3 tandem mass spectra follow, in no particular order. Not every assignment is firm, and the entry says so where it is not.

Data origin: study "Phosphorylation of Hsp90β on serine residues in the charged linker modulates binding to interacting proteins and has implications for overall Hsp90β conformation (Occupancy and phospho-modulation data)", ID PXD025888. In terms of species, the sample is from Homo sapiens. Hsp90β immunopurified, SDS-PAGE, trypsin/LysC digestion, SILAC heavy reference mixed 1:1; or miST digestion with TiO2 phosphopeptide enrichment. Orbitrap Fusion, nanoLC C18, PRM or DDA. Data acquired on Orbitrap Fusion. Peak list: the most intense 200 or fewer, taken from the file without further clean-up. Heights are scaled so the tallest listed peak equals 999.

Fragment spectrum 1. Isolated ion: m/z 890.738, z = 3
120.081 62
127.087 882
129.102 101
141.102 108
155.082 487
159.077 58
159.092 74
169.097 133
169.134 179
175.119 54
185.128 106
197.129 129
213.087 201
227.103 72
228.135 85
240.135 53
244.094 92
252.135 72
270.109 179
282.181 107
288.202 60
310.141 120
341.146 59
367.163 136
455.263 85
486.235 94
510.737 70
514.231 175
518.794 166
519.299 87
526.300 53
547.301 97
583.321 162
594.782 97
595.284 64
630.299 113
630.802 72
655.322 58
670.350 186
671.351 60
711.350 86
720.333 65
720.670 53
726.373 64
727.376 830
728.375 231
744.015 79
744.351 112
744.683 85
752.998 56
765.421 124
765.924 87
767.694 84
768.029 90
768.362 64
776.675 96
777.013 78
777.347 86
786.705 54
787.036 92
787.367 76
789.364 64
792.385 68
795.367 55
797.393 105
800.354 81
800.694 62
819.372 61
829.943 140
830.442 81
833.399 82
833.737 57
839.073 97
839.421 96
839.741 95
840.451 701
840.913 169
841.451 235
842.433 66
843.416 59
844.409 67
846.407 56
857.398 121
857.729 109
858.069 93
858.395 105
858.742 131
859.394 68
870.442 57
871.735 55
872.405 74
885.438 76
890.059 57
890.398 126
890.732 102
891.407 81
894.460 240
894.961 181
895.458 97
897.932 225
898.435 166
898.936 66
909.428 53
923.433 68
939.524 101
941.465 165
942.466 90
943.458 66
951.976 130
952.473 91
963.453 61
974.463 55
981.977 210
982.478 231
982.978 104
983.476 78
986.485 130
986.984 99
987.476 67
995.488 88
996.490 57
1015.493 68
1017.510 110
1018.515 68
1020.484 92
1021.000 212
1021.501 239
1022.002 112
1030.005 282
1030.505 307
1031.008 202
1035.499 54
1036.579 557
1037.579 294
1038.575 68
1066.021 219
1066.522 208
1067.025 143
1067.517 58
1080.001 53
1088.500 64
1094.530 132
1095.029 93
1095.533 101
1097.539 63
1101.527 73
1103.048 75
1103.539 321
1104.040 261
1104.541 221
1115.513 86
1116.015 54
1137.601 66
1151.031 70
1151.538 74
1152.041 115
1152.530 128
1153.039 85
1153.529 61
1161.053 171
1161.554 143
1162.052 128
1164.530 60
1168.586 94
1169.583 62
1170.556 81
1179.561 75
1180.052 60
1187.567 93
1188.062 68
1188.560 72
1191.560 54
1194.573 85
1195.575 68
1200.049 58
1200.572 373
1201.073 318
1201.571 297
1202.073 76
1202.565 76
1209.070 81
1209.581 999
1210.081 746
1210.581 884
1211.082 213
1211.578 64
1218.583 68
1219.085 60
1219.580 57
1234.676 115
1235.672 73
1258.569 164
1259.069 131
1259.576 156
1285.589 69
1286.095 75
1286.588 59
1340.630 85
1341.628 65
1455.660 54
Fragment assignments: 185.128 = y1, 455.263 = y5, 228.135 = y5(2+), 526.300 = y6, 583.321 = y7, 670.350 = y8, 727.376 = y9, 840.451 = y10, 939.524 = y11, 1036.579 = y12, 518.794 = y12(2+), 1234.676 = y14, 765.421 = y16(2+), 829.943 = y17(2+), 894.460 = y18(2+), 951.976 = y19(2+), 1258.569 = y24(2+), 871.735 = y25(3+), 155.082 = b2, 252.135 = b3, 367.163 = b4, 514.231 = b5, 986.485 = y20-98(2+), 1030.005 = y21-98(2+), 1103.539 = y22-98(2+), 1161.053 = y23-98(2+), 1209.581 = y24-98(2+), 923.433 = b17-98(2+), 1194.573 = b25-98(2+), 127.087 = a2, 486.235 = a5, 890.732 = prec(3+), 169.134 = int. PV-28, 197.129 = int. PV, 213.087 = int. PD, 227.103 = int. EP, 310.141 = int. PPD, 120.081 = imm. F, 519.299 = y12(2+)+i, 671.351 = y8+i, 728.375 = y9+i, 765.924 = y16(2+)+i, 830.442 = y17(2+)+i, 841.451 = y10+i, 894.961 = y18(2+)+i, 895.458 = y18(2+)+2i, 952.473 = y19(2+)+i, 986.984 = y20-98(2+)+i, 987.476 = y20-98(2+)+2i, 1030.505 = y21-98(2+)+i, 1031.008 = y21-98(2+)+2i, 1037.579 = y12+i, 1038.575 = y12+2i, 1104.040 = y22-98(2+)+i, 1104.541 = y22-98(2+)+2i, 1161.554 = y23-98(2+)+i, 1162.052 = y23-98(2+)+2i, 1210.081 = y24-98(2+)+i, 1210.581 = y24-98(2+)+2i, 1211.082 = y24-98(2+)+3i, 1235.672 = y14+i, 1259.069 = y24(2+)+i, 1259.576 = y24(2+)+2i
Leading candidate: GPPDFSS[Phospho]DEER[Label:13C(6)15N(4)]EPTPVLGSGAAAAGR[Label:13C(6)15N(4)]
Conf.: 60%
Alternatives: GPPDFS[Phospho]SDEER[Label:13C(6)15N(4)]EPTPVLGSGAAAAGR[Label:13C(6)15N(4)] (confidence 40%)

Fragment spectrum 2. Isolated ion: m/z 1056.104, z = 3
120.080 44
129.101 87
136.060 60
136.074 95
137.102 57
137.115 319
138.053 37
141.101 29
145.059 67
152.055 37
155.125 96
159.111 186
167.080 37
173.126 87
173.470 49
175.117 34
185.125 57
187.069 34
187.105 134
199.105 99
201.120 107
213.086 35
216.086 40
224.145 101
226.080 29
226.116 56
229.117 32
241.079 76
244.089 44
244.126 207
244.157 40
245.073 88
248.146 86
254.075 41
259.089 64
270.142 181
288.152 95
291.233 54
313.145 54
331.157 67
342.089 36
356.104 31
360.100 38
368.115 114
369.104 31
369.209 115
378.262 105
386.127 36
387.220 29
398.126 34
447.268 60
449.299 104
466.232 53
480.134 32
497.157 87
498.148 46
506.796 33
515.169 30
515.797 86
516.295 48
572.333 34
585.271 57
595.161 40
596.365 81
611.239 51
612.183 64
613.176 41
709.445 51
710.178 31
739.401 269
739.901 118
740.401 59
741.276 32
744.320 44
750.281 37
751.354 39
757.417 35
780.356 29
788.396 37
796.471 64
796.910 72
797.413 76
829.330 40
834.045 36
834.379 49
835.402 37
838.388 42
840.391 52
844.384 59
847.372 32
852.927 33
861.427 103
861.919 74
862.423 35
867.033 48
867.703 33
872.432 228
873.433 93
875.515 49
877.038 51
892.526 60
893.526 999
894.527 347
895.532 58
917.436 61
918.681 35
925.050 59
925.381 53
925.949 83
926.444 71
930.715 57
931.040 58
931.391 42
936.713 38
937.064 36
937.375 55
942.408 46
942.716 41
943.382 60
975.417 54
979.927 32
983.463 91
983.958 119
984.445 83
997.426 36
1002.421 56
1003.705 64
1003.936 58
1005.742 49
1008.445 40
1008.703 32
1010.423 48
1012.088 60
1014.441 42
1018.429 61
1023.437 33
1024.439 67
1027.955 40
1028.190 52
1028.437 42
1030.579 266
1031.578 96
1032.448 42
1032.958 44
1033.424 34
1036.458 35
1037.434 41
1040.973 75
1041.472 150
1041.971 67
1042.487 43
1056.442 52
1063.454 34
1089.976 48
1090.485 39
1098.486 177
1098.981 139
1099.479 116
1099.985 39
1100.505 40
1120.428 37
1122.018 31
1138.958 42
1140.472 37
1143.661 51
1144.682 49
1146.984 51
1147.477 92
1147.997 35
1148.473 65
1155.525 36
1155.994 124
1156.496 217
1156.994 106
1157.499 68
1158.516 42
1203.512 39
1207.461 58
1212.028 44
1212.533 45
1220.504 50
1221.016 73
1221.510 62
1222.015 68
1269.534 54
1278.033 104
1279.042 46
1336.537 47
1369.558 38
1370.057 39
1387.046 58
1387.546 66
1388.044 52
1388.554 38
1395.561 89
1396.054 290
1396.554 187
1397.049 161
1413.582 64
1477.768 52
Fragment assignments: 155.125 = y1, 291.233 = y2, 378.262 = y3, 449.299 = y4, 596.365 = y5, 709.445 = y6, 796.471 = y7, 893.526 = y8, 447.268 = y8(2+), 1030.579 = y9, 515.797 = y9(2+), 1143.661 = y10, 572.333 = y10(2+), 1477.768 = y13, 739.401 = y13(2+), 796.910 = y14(2+), 861.427 = y15(2+), 925.949 = y16(2+), 983.463 = y17(2+), 1040.973 = y18(2+), 1098.486 = y19(2+), 1155.994 = y20(2+), 1220.504 = y21(2+), 145.059 = b2, 244.126 = b3, 331.157 = b4, 498.148 = b5, 613.176 = b6, 137.115 = y1-18, 875.515 = y8-18, 506.796 = y9-18(2+), 788.396 = y14-17(2+), 852.927 = y15-17(2+), 917.436 = y16-17(2+), 1032.448 = y18-17(2+), 1089.976 = y19-17(2+), 1146.984 = y20-18(2+), 1147.477 = y20-17(2+), 1212.028 = y21-17(2+), 1369.558 = y24-98(2+), 226.116 = b3-18, 313.145 = b4-18, 480.134 = b5-18, 595.161 = b6-18, 710.178 = b7-17, 1023.437 = prec-98(3+), 159.111 = int. VS-28, 173.126 = int. SL-28, 187.105 = int. VS, 201.120 = int. SL, 224.145 = int. SK[Label:13C(6)15N(2)], 226.080 = int. NE-18, 241.079 = int. EE-18, 244.089 = int. NE, 245.073 = int. ED, 259.089 = int. EE, 342.089 = int. EDD-18, 360.100 = int. EDD, 120.080 = imm. F, 136.074 = imm. Y, 516.295 = y9(2+)+i, 739.901 = y13(2+)+i, 740.401 = y13(2+)+2i, 797.413 = y14(2+)+i, 861.919 = y15(2+)+i, 862.423 = y15(2+)+2i, 894.527 = y8+i, 895.532 = y8+2i, 926.444 = y16(2+)+i, 983.958 = y17(2+)+i, 984.445 = y17(2+)+2i, 1031.578 = y9+i, 1032.958 = y18-17(2+)+i, 1041.472 = y18(2+)+i, 1041.971 = y18(2+)+2i, 1042.487 = y18(2+)+3i, 1090.485 = y19-17(2+)+i, 1098.981 = y19(2+)+i, 1099.479 = y19(2+)+2i, 1099.985 = y19(2+)+3i, 1144.682 = y10+i, 1147.997 = y20-17(2+)+i, 1156.496 = y20(2+)+i, 1156.994 = y20(2+)+2i, 1157.499 = y20(2+)+3i, 1212.533 = y21-17(2+)+i, 1221.016 = y21(2+)+i, 1221.510 = y21(2+)+2i, 1222.015 = y21(2+)+3i, 1370.057 = y24-98(2+)+i
Leading candidate: SGVSS[Phospho]DNEDDDDEEDGNYLHPSLFASK[Label:13C(6)15N(2)]K[Label:13C(6)15N(2)]
Conf.: 60%
Alternatives: SGVS[Phospho]SDNEDDDDEEDGNYLHPSLFASK[Label:13C(6)15N(2)]K[Label:13C(6)15N(2)] (confidence 35%)

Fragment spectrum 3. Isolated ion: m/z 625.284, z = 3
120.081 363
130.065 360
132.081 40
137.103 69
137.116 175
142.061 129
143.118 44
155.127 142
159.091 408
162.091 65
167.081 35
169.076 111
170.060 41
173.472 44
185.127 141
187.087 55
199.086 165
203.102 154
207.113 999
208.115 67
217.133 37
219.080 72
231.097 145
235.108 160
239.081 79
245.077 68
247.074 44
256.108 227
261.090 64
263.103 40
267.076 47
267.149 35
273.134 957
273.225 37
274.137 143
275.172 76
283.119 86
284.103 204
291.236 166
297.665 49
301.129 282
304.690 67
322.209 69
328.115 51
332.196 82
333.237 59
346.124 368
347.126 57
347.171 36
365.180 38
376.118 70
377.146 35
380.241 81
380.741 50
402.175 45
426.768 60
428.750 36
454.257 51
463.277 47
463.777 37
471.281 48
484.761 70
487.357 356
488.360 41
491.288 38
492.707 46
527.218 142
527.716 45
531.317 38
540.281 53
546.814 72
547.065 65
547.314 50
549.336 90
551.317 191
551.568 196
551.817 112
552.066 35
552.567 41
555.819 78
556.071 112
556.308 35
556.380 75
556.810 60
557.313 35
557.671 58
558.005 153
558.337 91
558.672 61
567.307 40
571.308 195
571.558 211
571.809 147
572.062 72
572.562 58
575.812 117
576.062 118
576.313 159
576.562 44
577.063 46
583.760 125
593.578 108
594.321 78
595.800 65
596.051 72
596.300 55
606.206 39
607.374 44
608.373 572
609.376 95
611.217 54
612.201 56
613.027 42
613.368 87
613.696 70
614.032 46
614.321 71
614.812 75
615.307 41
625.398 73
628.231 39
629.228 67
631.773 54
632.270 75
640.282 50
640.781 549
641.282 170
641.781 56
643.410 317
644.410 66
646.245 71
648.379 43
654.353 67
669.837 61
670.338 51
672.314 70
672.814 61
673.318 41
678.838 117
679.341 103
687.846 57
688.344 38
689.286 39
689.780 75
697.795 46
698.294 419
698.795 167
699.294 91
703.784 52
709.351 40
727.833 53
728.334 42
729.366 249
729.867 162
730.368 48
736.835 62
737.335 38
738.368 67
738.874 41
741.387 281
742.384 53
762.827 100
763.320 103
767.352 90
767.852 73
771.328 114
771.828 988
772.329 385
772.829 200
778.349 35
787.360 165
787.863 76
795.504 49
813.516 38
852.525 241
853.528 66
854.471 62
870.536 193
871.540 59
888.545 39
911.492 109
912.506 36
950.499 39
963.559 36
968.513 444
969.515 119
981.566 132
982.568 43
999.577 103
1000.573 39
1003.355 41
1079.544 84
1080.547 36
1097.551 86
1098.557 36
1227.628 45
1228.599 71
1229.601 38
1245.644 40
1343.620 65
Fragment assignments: 155.127 = y1, 291.236 = y2, 487.357 = y4, 654.353 = y5, 741.387 = y6, 854.471 = y7, 911.492 = y8, 968.513 = y9, 484.761 = y9(2+), 1097.551 = y10, 1228.599 = y11, 1343.620 = y12, 672.314 = y12(2+), 736.835 = y13(2+), 787.360 = y14(2+), 301.129 = b2, 402.175 = b3, 646.245 = b5, 137.116 = y1-18, 273.225 = y2-18, 556.380 = y5-98, 643.410 = y6-98, 322.209 = y6-98(2+), 813.516 = y8-98, 870.536 = y9-98, 950.499 = y9-18, 999.577 = y10-98, 1079.544 = y10-18, 540.281 = y10-18(2+), 1245.644 = y12-98, 687.846 = y13-98(2+), 727.833 = y13-18(2+), 738.368 = y14-98(2+), 778.349 = y14-18(2+), 283.119 = b2-18, 284.103 = b2-17, 628.231 = b5-18, 273.134 = a2, 328.115 = int. TED-18, 333.237 = int. PVK[Label:13C(6)15N(2)], 346.124 = int. TED, 376.118 = int. EDM, 159.091 = imm. W, 274.137 = a2+i, 347.126 = int. TED+i, 488.360 = y4+i, 644.410 = y6-98+i, 672.814 = y12(2+)+i, 673.318 = y12(2+)+2i, 688.344 = y13-98(2+)+i, 728.334 = y13-18(2+)+i, 737.335 = y13(2+)+i, 738.874 = y14-98(2+)+i, 742.384 = y6+i, 787.863 = y14(2+)+i, 871.540 = y9-98+i, 912.506 = y8+i, 969.515 = y9+i, 1000.573 = y10-98+i, 1080.547 = y10-18+i, 1098.557 = y10+i, 1229.601 = y11+i
Leading candidate: NWTEDMEGGISS[Phospho]PVK[Label:13C(6)15N(2)]K[Label:13C(6)15N(2)]
Conf.: 98%
Mods: phosphorylation on S12, a heavy SILAC label on K15 and a heavy SILAC label on K16